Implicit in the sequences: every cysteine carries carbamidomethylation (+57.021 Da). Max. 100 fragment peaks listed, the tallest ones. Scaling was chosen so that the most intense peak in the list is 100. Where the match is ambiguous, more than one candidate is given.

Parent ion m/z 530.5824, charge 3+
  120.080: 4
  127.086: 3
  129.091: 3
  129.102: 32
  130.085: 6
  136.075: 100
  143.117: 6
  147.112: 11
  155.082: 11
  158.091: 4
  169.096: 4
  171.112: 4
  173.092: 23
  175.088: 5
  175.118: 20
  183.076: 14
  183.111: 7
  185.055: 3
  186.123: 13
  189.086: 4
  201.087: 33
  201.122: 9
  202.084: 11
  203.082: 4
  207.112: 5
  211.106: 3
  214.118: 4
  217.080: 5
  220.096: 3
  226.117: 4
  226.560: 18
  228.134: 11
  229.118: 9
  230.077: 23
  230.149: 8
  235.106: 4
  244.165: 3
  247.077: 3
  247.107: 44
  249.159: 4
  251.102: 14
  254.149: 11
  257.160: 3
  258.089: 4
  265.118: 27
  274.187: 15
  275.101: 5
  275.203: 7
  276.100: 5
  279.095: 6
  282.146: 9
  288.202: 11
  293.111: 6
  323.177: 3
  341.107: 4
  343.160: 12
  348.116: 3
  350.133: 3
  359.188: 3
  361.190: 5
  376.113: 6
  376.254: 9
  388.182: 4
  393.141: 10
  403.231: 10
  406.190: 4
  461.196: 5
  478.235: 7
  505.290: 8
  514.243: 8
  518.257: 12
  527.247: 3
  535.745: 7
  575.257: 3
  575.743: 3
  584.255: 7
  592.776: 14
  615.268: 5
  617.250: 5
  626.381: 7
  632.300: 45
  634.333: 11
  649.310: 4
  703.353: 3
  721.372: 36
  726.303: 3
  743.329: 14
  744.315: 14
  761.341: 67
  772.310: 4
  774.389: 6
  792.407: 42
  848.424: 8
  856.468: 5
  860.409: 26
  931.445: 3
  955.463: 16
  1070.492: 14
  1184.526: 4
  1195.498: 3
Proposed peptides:
1) EYLNDYASEETKK [99%]
Modifications: none
Calculated mass: 1588.7257 Da
Precursor mass error: -0.2 ppm
Share of listed intensity explained: 38%
Bond coverage: 11 of 12
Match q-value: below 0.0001
Protein match: Iron-only hydrogenase maturation protein HydG (Ferpe_0289, H9UA87)
Observed mass: 1588.725 Da
Order taken from the database: E1-Y2
Interpreted peaks:
129.102 y1-H2O
130.085 y1-NH3
136.075 immonium Y
147.112 y1
265.118 a2
275.101 b2-H2O
275.203 y2
293.111 b2
343.160 internal LND
350.133 internal DYA
359.188 internal ETK
361.190 y6^2
376.254 y3
388.182 b3-H2O
406.190 b3
478.235 y8^2
505.290 y4
527.247 y9-NH3^2
535.745 y9^2
584.255 y10-NH3^2
592.776 y10^2
617.250 b5-H2O
634.333 y5
649.310 y11^2
703.353 y6-H2O
721.372 y6
774.389 y7-H2O
792.407 y7
955.463 y8
1070.492 y9
1184.526 y10

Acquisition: The sample was obtained from Fervidobacterium pennivorans DSM 9078. Recorded for this sample: strain: DSM 9078; genome: CP003260. Digestion of the proteins employed trypsin. What were the spectra measured on? Orbitrap Exploris 480.